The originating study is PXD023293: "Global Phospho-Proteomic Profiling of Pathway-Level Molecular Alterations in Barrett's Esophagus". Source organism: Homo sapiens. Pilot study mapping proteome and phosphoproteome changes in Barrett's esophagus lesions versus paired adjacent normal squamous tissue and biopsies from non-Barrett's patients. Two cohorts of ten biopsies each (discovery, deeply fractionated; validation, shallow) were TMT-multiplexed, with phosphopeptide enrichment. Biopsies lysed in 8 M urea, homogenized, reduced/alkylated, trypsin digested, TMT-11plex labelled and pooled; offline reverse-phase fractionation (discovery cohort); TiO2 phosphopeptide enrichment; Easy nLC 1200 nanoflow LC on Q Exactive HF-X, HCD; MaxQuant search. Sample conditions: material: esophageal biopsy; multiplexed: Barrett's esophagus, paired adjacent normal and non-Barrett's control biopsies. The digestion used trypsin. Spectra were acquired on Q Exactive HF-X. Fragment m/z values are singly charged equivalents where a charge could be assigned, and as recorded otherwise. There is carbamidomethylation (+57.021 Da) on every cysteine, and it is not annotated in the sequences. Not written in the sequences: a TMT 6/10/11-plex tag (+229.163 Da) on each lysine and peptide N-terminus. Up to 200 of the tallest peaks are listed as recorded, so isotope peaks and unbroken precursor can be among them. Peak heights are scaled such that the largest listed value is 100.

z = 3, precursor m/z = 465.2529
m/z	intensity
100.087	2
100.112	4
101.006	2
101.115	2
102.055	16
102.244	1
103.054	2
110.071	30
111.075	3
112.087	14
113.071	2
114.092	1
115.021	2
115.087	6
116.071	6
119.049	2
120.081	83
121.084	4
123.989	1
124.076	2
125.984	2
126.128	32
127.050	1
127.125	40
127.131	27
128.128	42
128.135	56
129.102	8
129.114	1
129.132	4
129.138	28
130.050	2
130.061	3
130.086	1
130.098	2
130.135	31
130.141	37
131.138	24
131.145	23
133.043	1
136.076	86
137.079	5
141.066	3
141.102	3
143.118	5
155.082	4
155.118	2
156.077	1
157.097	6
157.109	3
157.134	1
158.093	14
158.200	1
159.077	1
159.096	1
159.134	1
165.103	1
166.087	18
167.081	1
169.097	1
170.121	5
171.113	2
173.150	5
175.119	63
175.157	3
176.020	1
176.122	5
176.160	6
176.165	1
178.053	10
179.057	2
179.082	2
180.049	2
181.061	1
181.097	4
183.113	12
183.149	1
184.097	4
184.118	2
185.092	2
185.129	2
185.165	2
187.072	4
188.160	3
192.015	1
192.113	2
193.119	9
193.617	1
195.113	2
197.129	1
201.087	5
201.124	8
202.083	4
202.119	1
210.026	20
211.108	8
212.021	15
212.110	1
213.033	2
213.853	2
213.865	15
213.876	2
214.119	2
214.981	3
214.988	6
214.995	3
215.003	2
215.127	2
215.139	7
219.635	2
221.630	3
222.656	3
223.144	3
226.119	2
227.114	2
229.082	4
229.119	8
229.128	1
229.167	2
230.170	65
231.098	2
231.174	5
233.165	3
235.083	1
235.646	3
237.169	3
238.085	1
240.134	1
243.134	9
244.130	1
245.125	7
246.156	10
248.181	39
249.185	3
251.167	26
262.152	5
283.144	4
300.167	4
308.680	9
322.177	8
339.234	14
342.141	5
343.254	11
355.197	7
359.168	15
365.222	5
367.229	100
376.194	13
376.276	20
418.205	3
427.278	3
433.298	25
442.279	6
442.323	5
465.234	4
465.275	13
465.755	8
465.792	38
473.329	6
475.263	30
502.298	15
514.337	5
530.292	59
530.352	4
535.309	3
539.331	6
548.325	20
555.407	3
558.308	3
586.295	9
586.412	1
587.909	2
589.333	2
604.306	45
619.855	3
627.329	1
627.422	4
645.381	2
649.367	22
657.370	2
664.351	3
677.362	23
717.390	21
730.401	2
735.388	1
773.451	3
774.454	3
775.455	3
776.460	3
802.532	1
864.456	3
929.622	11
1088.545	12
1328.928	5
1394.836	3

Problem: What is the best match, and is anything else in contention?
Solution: HYFIEVNSR, firm

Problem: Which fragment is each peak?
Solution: 367.23 -> b(1)+, 136.08 -> immonium Y, 120.08 -> immonium F, 230.17 -> tag ion, 175.12 -> y(1)+, 530.29 -> b(2)+, 128.14 -> tag reporter, 604.31 -> y(5)+, 128.13 -> tag reporter, 127.13 -> tag reporter, 130.14 -> tag reporter, 126.13 -> tag reporter, 130.14 -> tag reporter, 475.26 -> y(4)+, 110.07 -> immonium H, 129.14 -> tag reporter, 127.13 -> tag reporter, 131.14 -> tag reporter, 131.15 -> tag reporter, 677.36 -> b(3)+, 649.37 -> a(3)+, 717.39 -> y(6)+, 102.06 -> immonium E, 359.17 -> y(3)-NH3+, 502.30 -> a(2)+, 339.23 -> a(1)+, 158.09 -> y(1)-NH3+, 112.09 -> immonium R-NH3, 376.19 -> y(3)+, 586.30 -> y(5)-H2O+, 243.13 -> int. IE, 229.12 -> int. EV, 201.12 -> int. EV-CO, 211.11 -> int. EV-H2O, 245.13 -> y(2)-NH3+, 215.14 -> int. IE-CO, 262.15 -> y(2)+, 137.08 -> immonium Y iso1, 176.12 -> y(1)+ iso1, 231.17 -> tag ion iso1, 121.08 -> immonium F iso1, 129.13 -> tag reporter, 202.08 -> int. NS, 864.46 -> y(7)+, 157.11 -> y(1)-H2O+, 111.08 -> immonium H iso1, 214.12 -> int. VN, 212.11 -> int. EV-H2O iso1, 159.10 -> y(1)-NH3+ iso1, 229.13 -> y(4)-H2O++, 129.11 -> immonium R

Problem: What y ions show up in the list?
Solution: y1, y2, y3, y4, y5, y6 and y7.